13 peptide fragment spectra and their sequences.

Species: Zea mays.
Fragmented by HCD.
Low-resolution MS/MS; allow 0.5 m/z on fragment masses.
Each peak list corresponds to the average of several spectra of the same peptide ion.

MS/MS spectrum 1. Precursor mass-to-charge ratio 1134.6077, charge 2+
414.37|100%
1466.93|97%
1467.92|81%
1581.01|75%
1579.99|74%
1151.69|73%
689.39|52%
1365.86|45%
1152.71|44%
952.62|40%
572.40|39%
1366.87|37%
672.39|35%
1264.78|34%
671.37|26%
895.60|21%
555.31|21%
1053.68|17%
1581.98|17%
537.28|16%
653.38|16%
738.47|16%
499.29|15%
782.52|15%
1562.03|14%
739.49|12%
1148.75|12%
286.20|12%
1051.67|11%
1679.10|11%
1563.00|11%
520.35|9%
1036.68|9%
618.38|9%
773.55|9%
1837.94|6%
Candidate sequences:
- ATSESNVITTITVHELGTPGLK 90%
Matched peaks:
- y4, 414.37
- y6-NH3, 555.31
- y6, 572.40
- b7-H2O, 671.37
- b7-NH3, 672.39
- b7, 689.39
- y11, 1151.69
- y11 M+1, 1152.71
- y12, 1264.78
- y13, 1365.86
- y13 M+1, 1366.87
- y14, 1466.93
- y14 M+1, 1467.92
- y15-H2O, 1562.03
- y15, 1579.99
- y15 M+1, 1581.01
- y16, 1679.10
- b18-NH3, 1837.94

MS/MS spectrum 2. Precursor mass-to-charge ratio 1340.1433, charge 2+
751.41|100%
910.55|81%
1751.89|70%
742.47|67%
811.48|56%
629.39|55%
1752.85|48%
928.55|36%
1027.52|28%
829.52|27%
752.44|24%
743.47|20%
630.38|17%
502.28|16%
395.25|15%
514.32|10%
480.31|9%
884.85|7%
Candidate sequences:
- AYHEQLSVPEITNAVFEPSSMMAK 90%
Matched peaks:
- y4, 480.31
- b5, 629.39
- b5 M+1, 630.38
- b6, 742.47
- b6 M+1, 743.47
- y7, 751.41
- y7 M+1, 752.44
- b7-H2O, 811.48
- b7, 829.52
- b8-H2O, 910.55
- b8, 928.55
- y9, 1027.52
- y16, 1751.89
- y16 M+1, 1752.85

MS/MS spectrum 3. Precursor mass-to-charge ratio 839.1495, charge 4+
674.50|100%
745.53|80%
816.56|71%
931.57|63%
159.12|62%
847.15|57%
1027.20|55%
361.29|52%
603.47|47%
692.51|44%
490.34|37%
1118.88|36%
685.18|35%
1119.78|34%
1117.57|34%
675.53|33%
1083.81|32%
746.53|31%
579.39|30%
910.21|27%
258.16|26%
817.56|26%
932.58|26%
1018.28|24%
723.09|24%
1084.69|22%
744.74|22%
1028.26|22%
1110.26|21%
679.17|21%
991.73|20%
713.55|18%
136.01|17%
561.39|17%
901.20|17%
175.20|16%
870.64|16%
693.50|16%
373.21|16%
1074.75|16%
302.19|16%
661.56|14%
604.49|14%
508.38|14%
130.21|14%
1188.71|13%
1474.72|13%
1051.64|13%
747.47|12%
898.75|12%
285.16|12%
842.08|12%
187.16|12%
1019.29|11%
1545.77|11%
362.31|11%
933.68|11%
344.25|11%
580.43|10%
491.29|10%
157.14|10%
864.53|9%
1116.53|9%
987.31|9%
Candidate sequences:
- EQIHALPFDSSDGFHHYAIAWDAAAIEWR 99%
Matched peaks:
- y1-H2O, 157.14
- imm(W), 159.12
- y1, 175.20
- b2, 258.16
- y4²⁺, 302.19
- y2-NH3, 344.25
- y2, 361.29
- y2 M+1, 362.31
- y6²⁺, 373.21
- y3, 490.34
- b4, 508.38
- b5-H2O or b15³⁺, 561.39
- b5, 579.39
- b5 M+1, 580.43
- y4, 603.47
- y4 M+1, 604.49
- b17³⁺, 661.56
- y5, 674.50
- y5 M+1, 675.53
- b18³⁺, 685.18
- b6, 692.51
- b6 M+1, 693.50
- b19³⁺, 723.09
- y6, 745.53
- y6 M+1, 746.53
- y7, 816.56
- y7 M+1, 817.56
- b22³⁺, 847.15
- b23³⁺, 870.64
- b16-H2O²⁺, 901.20
- b16²⁺, 910.21
- y8, 931.57
- y8 M+1, 932.58
- b17²⁺, 991.73
- b18-H2O²⁺, 1018.28
- b18²⁺, 1027.20
- b9, 1051.64
- b19-H2O²⁺, 1074.75
- b19²⁺, 1083.81
- b20-H2O²⁺, 1110.26
- y9, 1117.57
- b20²⁺, 1118.88
- y10, 1188.71

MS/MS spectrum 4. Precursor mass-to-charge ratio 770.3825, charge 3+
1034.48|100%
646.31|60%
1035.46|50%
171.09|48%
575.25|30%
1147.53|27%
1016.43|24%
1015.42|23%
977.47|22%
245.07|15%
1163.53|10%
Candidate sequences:
- AVASISAGNDEFIGSMIAEAIDK 90%
Matched peaks:
- b2, 171.09
- y2-NH3, 245.07
- y5, 575.25
- y6, 646.31
- y9, 977.47
- b11, 1015.42
- y10-H2O, 1016.43
- y10, 1034.48
- y10 M+1, 1035.46
- y11, 1147.53

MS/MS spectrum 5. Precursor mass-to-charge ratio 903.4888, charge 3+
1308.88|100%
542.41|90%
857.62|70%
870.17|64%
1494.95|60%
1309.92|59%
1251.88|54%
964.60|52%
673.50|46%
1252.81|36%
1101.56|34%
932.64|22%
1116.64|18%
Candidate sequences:
- EALHQAQEGHLWGPALILALQLGDK 90%
Matched peaks:
- y6, 673.50
- y8, 857.62
- b16²⁺, 870.17
- b9, 964.60
- b10, 1101.56
- y12, 1251.88
- y12 M+1, 1252.81
- y13, 1308.88
- y13 M+1, 1309.92
- y14, 1494.95

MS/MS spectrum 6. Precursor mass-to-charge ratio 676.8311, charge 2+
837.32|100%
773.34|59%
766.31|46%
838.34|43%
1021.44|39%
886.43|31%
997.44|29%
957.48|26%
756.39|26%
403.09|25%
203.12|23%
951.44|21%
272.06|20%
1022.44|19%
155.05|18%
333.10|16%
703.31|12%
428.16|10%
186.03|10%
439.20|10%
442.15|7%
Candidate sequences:
- EAMALANSIASM[Oxidation]K 90%
Matched peaks:
- b4, 403.09
- b9-H2O²⁺, 442.15
- y7, 766.31
- y8, 837.32
- y8 M+1, 838.34
- y10, 1021.44
- y10 M+1, 1022.44

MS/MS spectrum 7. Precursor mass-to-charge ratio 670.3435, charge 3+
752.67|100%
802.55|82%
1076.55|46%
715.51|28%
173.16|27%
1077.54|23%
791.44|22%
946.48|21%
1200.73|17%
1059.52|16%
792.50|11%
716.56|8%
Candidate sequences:
- ENFDFRPGMISINLDLK 90%
Matched peaks:
- y6, 715.51
- y6 M+1, 716.56
- y13²⁺, 752.67
- b6-H2O, 791.44
- b6-H2O M+1, 792.50
- y7, 802.55
- b8-NH3, 946.48
- b9-H2O, 1076.55
- b9-H2O M+1, 1077.54
- y11, 1200.73

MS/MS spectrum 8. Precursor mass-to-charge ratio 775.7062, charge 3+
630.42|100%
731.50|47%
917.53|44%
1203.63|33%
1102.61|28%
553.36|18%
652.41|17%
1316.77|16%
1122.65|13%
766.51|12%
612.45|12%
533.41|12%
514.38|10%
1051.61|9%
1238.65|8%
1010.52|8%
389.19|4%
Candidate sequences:
- DNKPSC[Carbamidomethyl]HAVITGQWTPTAADR 90%
Matched peaks:
- a5, 514.38
- y5, 533.41
- b11²⁺ or y6-H2O, 612.45
- y6, 630.42
- y7, 731.50
- y8, 917.53
- y10, 1102.61
- b10, 1122.65
- y11, 1203.63
- y12, 1316.77

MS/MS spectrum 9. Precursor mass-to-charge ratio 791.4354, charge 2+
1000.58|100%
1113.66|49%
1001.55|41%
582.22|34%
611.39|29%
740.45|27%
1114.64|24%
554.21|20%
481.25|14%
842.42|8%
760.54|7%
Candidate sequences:
- DTDHLFLELPLLR 90%
Matched peaks:
- y4-NH3, 481.25
- a5, 554.21
- b5, 582.22
- y5, 611.39
- y6, 740.45
- b7, 842.42
- y8, 1000.58
- y8 M+1, 1001.55
- y9, 1113.66
- y9 M+1, 1114.64

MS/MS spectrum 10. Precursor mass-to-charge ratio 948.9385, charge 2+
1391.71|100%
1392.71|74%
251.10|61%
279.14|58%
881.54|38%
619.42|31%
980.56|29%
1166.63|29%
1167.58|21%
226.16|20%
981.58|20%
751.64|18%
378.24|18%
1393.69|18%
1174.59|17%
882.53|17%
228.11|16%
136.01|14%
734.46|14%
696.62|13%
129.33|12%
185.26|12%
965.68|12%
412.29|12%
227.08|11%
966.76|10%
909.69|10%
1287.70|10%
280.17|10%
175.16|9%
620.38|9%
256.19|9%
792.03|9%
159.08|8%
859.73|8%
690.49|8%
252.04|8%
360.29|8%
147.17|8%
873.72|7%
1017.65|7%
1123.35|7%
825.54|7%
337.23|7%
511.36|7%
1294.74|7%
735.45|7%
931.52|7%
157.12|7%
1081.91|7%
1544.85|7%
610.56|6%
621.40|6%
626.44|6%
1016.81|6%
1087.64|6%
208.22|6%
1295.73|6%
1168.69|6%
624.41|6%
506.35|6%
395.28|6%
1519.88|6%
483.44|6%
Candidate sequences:
- DYVQPQWVFDC[Carbamidomethyl]VNAR 99%
Matched peaks:
- imm(Y), 136.01
- y1-H2O, 157.12
- imm(W), 159.08
- y1, 175.16
- a2, 251.10
- b2, 279.14
- b3, 378.24
- b4, 506.35
- y5, 619.42
- y5 M+1, 620.38
- y11²⁺, 696.62
- y6, 734.46
- y6 M+1, 735.45
- y12-H2O²⁺, 751.64
- y7, 881.54
- y7 M+1, 882.53
- y8, 980.56
- y8 M+1, 981.58
- y9, 1166.63
- y9 M+1, 1167.58
- y10, 1294.74
- y10 M+1, 1295.73
- y11, 1391.71
- y11 M+1, 1392.71

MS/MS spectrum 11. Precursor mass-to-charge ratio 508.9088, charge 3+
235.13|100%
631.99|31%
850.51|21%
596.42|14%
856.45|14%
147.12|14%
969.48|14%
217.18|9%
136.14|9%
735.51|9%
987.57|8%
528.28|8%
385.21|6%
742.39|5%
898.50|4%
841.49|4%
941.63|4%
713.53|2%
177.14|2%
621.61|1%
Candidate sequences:
- DFAGFHDVDNLFK 99%
Matched peaks:
- y1, 147.12
- a2, 235.13
- y10²⁺, 596.42
- y11²⁺, 631.99
- y6, 735.51
- y7, 850.51
- y8-H2O, 969.48
- y8, 987.57

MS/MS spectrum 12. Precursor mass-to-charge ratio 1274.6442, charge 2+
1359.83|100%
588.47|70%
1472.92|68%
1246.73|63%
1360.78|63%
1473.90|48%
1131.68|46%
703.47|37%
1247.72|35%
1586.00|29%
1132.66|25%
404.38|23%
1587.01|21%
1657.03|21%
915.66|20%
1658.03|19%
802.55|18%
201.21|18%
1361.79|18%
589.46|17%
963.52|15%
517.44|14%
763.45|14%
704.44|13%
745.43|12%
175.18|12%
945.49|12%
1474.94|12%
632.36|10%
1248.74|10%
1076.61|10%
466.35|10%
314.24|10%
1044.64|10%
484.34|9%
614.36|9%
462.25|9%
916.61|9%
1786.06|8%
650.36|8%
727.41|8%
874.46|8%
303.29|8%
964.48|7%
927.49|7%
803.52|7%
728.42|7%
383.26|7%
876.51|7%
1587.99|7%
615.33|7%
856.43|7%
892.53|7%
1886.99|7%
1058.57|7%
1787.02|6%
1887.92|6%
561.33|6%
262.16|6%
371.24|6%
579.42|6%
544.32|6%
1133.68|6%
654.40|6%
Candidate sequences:
- EAISTC[Carbamidomethyl]TEALIIDSELVDALTQR 99%
Matched peaks:
- y1, 175.18
- b2, 201.21
- y2, 303.29
- b3, 314.24
- b4-H2O, 383.26
- y3, 404.38
- b5-H2O, 484.34
- y4, 517.44
- y5, 588.47
- y5 M+1, 589.46
- y6, 703.47
- y6 M+1, 704.44
- b7-H2O, 745.43
- b7, 763.45
- y7, 802.55
- y7 M+1, 803.52
- b8-H2O, 874.46
- b8, 892.53
- y8, 915.66
- y8 M+1, 916.61
- b9-H2O, 945.49
- b9, 963.52
- b9 M+1, 964.48
- y9, 1044.64
- b10-H2O, 1058.57
- b10, 1076.61
- y10, 1131.68
- y10 M+1, 1132.66
- y11, 1246.73
- y11 M+1, 1247.72
- y12, 1359.83
- y12 M+1, 1360.78
- y13, 1472.92
- y13 M+1, 1473.90
- y14, 1586.00
- y14 M+1, 1587.01
- y15, 1657.03
- y15 M+1, 1658.03
- y16, 1786.06
- y16 M+1, 1787.02
- y17, 1886.99
- y17 M+1, 1887.92

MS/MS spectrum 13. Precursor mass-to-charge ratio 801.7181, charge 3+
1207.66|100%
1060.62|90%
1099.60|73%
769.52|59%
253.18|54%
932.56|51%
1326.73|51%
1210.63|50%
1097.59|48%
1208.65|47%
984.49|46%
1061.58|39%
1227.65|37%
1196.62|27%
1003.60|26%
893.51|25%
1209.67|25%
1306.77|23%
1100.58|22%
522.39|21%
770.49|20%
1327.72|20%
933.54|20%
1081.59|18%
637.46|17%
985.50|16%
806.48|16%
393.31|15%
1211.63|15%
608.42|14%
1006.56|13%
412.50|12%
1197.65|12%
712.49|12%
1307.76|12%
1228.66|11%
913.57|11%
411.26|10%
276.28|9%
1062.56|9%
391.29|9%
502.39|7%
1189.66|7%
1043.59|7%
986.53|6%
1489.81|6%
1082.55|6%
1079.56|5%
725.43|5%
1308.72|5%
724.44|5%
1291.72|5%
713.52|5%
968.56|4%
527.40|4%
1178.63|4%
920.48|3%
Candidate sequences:
- DHLIEDTC[Carbamidomethyl]LVFGAYGTDHAIR 99%
Matched peaks:
- b2, 253.18
- y9²⁺, 502.39
- y14³⁺, 527.40
- b5, 608.42
- y6, 712.49
- y6 M+1, 713.52
- y7, 769.52
- y7 M+1, 770.49
- b7-H2O, 806.48
- y8, 932.56
- y8 M+1, 933.54
- b8, 984.49
- b8 M+1, 985.50
- y9, 1003.60
- y10-NH3, 1043.59
- y10, 1060.62
- y10 M+1, 1061.58
- b9-H2O, 1079.56
- b9, 1097.59
- b10-H2O, 1178.63
- y11-H2O, 1189.66
- b10, 1196.62
- b10 M+1, 1197.65
- y11, 1207.66
- y11 M+1, 1208.65
- y12, 1306.77
- y12 M+1, 1307.76